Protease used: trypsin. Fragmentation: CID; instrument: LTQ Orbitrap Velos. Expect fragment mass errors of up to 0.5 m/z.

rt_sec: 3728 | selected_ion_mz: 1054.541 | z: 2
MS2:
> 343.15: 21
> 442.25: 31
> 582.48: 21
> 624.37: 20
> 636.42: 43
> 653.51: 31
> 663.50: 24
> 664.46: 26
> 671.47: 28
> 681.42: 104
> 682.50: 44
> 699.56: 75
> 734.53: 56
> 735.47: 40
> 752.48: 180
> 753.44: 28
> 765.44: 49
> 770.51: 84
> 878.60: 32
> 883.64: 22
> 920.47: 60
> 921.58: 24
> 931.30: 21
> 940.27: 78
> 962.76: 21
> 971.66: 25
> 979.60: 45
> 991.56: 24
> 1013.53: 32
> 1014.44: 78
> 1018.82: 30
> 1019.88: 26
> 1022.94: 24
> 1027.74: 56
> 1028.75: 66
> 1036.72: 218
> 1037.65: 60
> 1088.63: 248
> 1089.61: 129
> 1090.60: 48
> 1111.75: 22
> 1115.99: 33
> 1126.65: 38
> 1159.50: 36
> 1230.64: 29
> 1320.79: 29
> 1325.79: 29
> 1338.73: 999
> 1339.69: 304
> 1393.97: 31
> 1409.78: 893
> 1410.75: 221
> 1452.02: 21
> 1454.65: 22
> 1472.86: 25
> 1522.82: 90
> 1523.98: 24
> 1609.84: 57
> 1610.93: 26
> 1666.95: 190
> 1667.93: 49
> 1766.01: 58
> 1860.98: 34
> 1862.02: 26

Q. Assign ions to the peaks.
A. 636.42 [y6], 765.44 [y7 +E], 878.60 [y8 +L], 979.60 [y9 +T], 1126.65 [y10 +F], 1338.73 [y12 +PD], 1409.78 [y13 +A], 1522.82 [y14 +I], 1609.84 [y15 +S], 1666.95 [y16 +G], 1766.01 [y17 +V], 883.64 [y17^2], 940.27 [y18^2 +L], 343.15 [b3 +TQL], 442.25 [b4 +V], 699.56 [b7 +GSI], 770.51 [b8 +A], 1230.64 [b12], 1472.86 [b14 +LE], 1860.98 [b18], 1320.79 [y12-H2O], 681.42 [b7-H2O], 752.48 [b8-H2O], 1111.75 [b11-H2O], 1325.79 [b13-H2O], 671.47 [a7], 1339.69 [y12 isotope], 1410.75 [y13 isotope], 1523.98 [y14 isotope], 1610.93 [y15 isotope], 1667.93 [y16 isotope]

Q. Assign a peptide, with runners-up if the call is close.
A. TQLVGSIAPDFTLETTADTK
Chance of being right: 99%

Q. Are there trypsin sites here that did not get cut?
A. It has none.

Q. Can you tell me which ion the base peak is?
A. mz=1338.73; ion=y12; description=the last 12 residues (PDFTLETTADTK), charge 1+

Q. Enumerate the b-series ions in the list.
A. b3, b4, b7, b8, b12, b14 and b18.